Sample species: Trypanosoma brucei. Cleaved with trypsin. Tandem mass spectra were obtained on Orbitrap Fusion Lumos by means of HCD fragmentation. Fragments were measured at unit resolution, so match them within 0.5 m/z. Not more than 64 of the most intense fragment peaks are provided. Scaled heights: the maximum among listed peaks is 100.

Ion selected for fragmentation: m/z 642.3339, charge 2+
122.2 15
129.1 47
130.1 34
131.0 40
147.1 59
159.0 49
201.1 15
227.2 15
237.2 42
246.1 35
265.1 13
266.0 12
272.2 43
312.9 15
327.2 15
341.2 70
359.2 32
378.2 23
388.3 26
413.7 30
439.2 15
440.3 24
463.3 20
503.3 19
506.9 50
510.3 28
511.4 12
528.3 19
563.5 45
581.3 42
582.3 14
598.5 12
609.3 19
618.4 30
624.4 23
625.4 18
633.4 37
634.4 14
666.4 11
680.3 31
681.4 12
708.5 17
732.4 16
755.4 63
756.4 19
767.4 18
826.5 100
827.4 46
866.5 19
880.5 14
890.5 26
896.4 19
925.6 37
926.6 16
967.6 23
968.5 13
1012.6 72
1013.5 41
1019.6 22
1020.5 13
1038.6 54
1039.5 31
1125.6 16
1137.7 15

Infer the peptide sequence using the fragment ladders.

Precursor: m/z 642.3339; charge: 2+; neutral mass: 1282.653 Da.

Take water plus a proton (19.018) as the start and read the y series from the C-terminus:
y1 147.1: +128.1 = K/Q
y2 246.1: +99.0 = V
y4 388.3: +142.2 = a gap consistent with A + A
y5 503.3: +115.0 = D
y6 618.4: +115.1 = D
y7 755.4: +137.0 = H
y8 826.5: +71.1 = A
y9 925.6: +99.1 = V
y10 1012.6: +87.0 = S
y11 1125.6: +113.0 = L/I
From the final y ion to the full peptide (MH+): 158.1 = a mass that would fit A + S, or G + T

b-ion ladder, read starting at the N-terminus, from a single proton (1.007):
b2 159.0: +158.0 = a mass that would fit A + S, or G + T
b3 272.2: +113.2 = L/I
b4 359.2: +87.0 = S
b 666.4: +307.2 = a mass that would fit C(+57.02) + F, or C(+57.02) + M(+15.99)
b 896.4: +230.0 = a mass that would fit D + D, or E + T, or M + V
b 967.6: +71.2 = A
b 1038.6: +71.0 = A
b 1137.7: +99.1 = V
What remains between the final b ion and the whole peptide (MH+, less water)? 127.9 = K/Q

Partial sequence: <gap 158.0>LSVAHDDAAV(K/Q). I and L are not distinguished.

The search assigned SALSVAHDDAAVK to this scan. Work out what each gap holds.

158.0 = SA (calculated 158.069)
The peptide's calculated mass is 1282.652 Da.

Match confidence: 99%
Ions assigned: 129.1: y1-H2O; 131.0: a2; 147.1: y1; 159.0: b2; 246.1: y2; 272.2: b3; 341.2: b4-H2O; 359.2: b4; 378.2: y7^2; 388.3: y4; 413.7: y8^2; 440.3: b5-H2O; 463.3: y9^2; 503.3: y5; 506.9: y10^2; 563.5: y11^2; 618.4: y6; 633.4: precursor-H2O^2; 666.4: b7; 755.4: y7; 756.4: y7 isotope; 826.5: y8; 827.4: y8 isotope; 896.4: b9; 925.6: y9; 926.6: y9 isotope; 967.6: b10; 968.5: b10 isotope; 1012.6: y10; 1013.5: y10 isotope; 1038.6: b11; 1039.5: b11 isotope; 1125.6: y11; 1137.7: b12